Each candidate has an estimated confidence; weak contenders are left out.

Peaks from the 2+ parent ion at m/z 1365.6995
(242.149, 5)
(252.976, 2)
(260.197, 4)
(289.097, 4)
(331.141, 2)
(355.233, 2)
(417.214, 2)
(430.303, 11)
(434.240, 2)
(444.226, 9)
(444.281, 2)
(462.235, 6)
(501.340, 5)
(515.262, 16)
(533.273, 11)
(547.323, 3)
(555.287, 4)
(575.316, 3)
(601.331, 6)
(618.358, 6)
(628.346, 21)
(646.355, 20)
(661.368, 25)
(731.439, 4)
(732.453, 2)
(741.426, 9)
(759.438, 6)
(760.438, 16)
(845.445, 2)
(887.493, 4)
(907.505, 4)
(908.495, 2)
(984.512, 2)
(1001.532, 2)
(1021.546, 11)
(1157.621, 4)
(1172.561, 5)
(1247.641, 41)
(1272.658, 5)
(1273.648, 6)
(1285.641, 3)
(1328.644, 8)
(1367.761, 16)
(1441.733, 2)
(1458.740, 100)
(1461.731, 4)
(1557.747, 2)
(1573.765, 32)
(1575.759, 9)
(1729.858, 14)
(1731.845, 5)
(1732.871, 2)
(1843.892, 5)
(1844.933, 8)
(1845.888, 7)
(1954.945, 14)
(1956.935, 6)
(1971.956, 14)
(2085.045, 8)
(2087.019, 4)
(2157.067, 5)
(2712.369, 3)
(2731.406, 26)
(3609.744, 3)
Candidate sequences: {"LSGFGLAIQNGVDPNPENFVC[Carbamidomethyl]AGIIK": "almost certain"}
Modifications: carbamidomethylation on C21
Calculated monoisotopic mass: 2729.3847 Da
Cleavages seen: 16 of 25
Organism: Nematostella vectensis
Neutral mass: 2729.384 Da
Order not fixed by the main ion series: L1-G5, G11-V12, P14-N15, P16-E17, G23-I24, I25-K26
Peak identities: 242.15 (internal IQ) | 260.20 (y(2)) | 289.10 (internal C[Carbamidomethyl]AG) | 331.14 (internal VC[Carbamidomethyl]A) | 355.23 (internal GLAI) | 430.30 (y(4)) | 434.24 (a(5)) | 444.23 (b(5)-H2O) | 462.24 (b(5)) | 501.34 (y(5)) | 547.32 (a(6)) | 575.32 (b(6)) | 618.36 (a(7)) | 628.35 (b(7)-H2O) | 646.36 (b(7)) | 661.37 (y(6)) | 731.44 (a(8)) | 741.43 (b(8)-H2O) | 759.44 (b(8)) | 760.44 (y(7)) | 887.49 (b(9)) | 907.51 (y(8)) | 984.51 (b(10)-NH3) | 1001.53 (b(10)) | 1021.55 (y(9)) | 1157.62 (b(12)) | 1247.64 (y(11)) | 1272.66 (b(13)) | 1458.74 (y(13)) | 1573.77 (y(14)) | 1729.86 (y(16)) | 1843.89 (y(17)) | 1954.95 (y(18)-NH3) | 1971.96 (y(18)) | 2085.05 (y(19))

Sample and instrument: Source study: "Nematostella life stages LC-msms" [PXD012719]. Biological source: Nematostella vectensis. The proteins were cleaved with trypsin. Which instrument? Q Exactive. Peaks come from MaxQuant's processed lists, in which most multiply charged fragments are given as 1+.